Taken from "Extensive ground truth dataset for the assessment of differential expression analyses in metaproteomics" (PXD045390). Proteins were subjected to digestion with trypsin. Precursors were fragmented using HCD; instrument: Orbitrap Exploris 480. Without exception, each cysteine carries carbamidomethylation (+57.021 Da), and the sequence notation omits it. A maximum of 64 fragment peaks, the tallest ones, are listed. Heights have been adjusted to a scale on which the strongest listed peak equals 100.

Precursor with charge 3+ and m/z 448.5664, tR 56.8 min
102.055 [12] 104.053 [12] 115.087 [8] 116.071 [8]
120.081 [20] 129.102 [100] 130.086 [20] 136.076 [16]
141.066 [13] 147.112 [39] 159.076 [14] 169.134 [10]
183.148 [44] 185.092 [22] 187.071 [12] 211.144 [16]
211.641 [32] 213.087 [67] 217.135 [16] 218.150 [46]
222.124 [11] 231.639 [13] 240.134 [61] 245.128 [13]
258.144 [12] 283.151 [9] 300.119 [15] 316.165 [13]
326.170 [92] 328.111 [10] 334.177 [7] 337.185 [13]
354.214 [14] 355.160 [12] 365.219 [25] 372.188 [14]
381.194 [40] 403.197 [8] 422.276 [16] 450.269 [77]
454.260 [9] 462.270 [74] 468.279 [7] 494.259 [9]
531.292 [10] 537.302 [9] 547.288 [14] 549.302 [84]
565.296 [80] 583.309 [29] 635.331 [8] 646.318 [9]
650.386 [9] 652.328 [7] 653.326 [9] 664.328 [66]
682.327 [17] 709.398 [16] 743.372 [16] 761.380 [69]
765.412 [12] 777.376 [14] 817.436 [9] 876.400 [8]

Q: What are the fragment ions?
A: a1 at 102.055, imm F at 120.081, y1-18 at 129.102, y1-17 at 130.086, y1 at 147.112, internal-PI-28 at 183.148, internal-SP at 185.092, internal-PI at 211.144, internal-DP at 213.087, internal-PF-28 at 217.135, y2 at 218.150, y4(2+) at 231.639, b2-18 at 240.134, internal-PF at 245.128, b2 at 258.144, b5-18(2+) at 283.151, internal-PDS at 300.119, internal-PFA at 316.165, internal-PID at 326.170, internal-DPD at 328.111, b3-18 at 337.185, y3 at 365.219, y7-18(2+) at 372.188, y7(2+) at 381.194, internal-SPFA at 403.197, b4-18 at 450.269, y4 at 462.270, b4 at 468.279, y5-18 at 531.292, y5 at 549.302, b5-18 at 565.296, b5 at 583.309, y6-18 at 646.318, y6 at 664.328, y7-18 at 743.372, y7 at 761.380, b7-18 at 777.376, y8 at 876.400

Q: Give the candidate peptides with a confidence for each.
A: EKPIDPDSPFAK, secure